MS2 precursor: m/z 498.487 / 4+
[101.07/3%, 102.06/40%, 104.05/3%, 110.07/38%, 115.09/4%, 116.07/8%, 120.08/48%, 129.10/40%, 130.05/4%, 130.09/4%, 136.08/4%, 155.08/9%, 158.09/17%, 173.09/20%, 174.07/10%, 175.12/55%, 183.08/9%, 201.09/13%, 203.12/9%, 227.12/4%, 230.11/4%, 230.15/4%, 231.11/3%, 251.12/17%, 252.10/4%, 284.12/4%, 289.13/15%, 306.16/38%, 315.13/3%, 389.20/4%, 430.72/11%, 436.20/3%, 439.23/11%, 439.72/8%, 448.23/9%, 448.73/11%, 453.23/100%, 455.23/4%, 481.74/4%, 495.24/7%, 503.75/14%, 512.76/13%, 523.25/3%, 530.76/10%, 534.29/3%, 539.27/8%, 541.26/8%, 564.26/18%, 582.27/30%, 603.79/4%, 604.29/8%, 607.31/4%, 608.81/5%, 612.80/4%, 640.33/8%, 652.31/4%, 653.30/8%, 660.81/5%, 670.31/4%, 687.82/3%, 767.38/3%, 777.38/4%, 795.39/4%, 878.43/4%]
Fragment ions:
175.12,y1
306.16,y2
453.23,y3
227.12,y3²⁺
582.27,y4
653.30,y5
201.09,b2
448.73,b8²⁺
512.76,b9²⁺
612.80,b11²⁺
158.09,y1-NH3
289.13,y2-NH3
436.20,y3-NH3
564.26,y4-H2O
183.08,b2-H2O
284.12,b3-H2O
541.26,b5-H2O
640.33,b6-H2O
777.38,b7-H2O
389.20,b7-H2O²⁺
878.43,b8-H2O
439.72,b8-H2O²⁺
503.75,b9-H2O²⁺
539.27,b10-H2O²⁺
603.79,b11-H2O²⁺
660.81,b12-H2O²⁺
102.06,a1
173.09,a2
230.11,int. TQ
230.15,int. TK
315.13,int. AEN
101.07,imm Q
104.05,imm M
110.07,imm H
120.08,imm F
Best match: EATKEVHTQAENAEFMR
ID confidence: 0.99
Lower-ranked matches: n/a
Mods: none; Monoisotopic mass: 1989.9214 Da; Share of listed intensity explained: 73%; Cleavages seen: 9 of 16; From protein: Heme oxygenase 1 (HMOX1, P09601); Species: Homo sapiens; Observed mass: 1989.919 Da; Order not fixed by the main ion series: E1-A2, T3-T8, A10-E11

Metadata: Derived from Homo sapiens. Proteins were cut into peptides with trypsin. Fragmentation: HCD.